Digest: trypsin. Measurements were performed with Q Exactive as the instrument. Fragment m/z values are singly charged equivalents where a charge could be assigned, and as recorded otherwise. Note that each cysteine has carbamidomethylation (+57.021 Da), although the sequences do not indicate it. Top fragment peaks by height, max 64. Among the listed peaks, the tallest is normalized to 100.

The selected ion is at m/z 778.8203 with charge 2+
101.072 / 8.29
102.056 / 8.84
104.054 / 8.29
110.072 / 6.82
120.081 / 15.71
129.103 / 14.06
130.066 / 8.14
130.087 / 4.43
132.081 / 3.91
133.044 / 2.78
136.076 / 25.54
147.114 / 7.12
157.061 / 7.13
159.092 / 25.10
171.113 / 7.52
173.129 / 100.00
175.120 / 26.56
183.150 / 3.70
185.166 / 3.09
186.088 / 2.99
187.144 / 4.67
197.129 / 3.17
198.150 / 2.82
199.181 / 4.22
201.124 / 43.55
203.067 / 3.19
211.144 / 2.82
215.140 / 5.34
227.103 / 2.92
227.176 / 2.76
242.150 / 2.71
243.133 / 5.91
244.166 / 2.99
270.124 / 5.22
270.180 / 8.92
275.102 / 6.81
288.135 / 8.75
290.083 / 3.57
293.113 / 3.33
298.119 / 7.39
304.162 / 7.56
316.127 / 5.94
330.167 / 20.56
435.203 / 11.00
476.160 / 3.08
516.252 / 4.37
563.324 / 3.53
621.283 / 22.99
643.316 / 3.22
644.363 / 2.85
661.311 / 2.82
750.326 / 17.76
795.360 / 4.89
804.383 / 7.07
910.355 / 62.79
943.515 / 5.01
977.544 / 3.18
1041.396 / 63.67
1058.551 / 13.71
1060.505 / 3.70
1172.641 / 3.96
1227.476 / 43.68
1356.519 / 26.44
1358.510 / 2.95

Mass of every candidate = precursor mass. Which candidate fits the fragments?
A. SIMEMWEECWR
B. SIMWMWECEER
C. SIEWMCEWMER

SIEWMCEWMER, option C. Matched b and y ions per candidate: 3 for A, 4 for B and 11 for C.

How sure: firm
Peaks accounted for:
102.056,imm. E
104.054,imm. M
133.044,imm. C(cam)
159.092,imm. W
173.129,a_2
175.120,y_1
201.124,b_2
215.140,IE-CO internal
243.133,IE internal
288.135,EW-CO internal
290.083,CE internal
298.119,EW-H2O internal
304.162,y_2
316.127,EW internal
330.167,b_3
435.203,y_3
476.160,CEW internal
621.283,y_4
750.326,y_5
910.355,y_6
1041.396,y_7
1227.476,y_8
1356.519,y_9